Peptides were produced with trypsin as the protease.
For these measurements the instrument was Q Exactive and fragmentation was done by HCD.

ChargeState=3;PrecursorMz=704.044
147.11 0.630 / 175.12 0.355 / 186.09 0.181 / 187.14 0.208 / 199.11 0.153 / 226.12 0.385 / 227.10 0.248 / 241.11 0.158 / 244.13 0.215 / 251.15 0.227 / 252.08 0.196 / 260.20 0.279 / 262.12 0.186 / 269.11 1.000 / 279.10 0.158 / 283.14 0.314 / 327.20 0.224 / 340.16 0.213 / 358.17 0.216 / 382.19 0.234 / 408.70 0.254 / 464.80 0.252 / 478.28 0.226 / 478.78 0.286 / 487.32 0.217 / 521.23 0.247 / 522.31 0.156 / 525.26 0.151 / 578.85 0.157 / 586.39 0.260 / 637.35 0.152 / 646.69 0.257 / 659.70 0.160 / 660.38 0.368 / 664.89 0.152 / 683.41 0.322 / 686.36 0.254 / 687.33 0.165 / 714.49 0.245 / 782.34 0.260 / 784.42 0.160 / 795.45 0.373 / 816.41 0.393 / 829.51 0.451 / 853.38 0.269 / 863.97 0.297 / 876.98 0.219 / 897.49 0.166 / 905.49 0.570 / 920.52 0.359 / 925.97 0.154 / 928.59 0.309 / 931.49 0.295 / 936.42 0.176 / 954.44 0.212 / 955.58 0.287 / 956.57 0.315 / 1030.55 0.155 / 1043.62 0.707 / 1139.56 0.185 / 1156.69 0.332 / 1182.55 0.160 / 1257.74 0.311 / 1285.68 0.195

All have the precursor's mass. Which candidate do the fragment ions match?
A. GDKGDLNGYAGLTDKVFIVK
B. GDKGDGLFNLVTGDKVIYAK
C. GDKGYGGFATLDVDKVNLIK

The answer is C, GDKGYGGFATLDVDKVNLIK.

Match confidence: confident, 99%
Assigned peaks: 1043.62: y9, 147.11: y1, 905.49: y17 2+, 829.51: y7, 795.45: y15 2+, 1156.69: y10, 283.14: b3-H2O, 1257.74: y11, 928.59: y8, 260.20: y2, 853.38: b9, 782.34: b8, 586.39: y5, 646.69: y18 3+, 464.80: y8 2+, 521.23: b5, 714.49: y6, 327.20: internal VNL, 876.98: y16 2+, 487.32: y4, 358.17: b4, 244.13: internal DK, 340.16: b4-H2O, 954.44: b10, 187.14: y3 2+, 262.12: internal GGF, 936.42: b10-H2O, 1182.55: b12, 578.85: y10 2+, 522.31: y9 2+, 925.97: b18 2+, 664.89: y12 2+, 525.26: b11-H2O 2+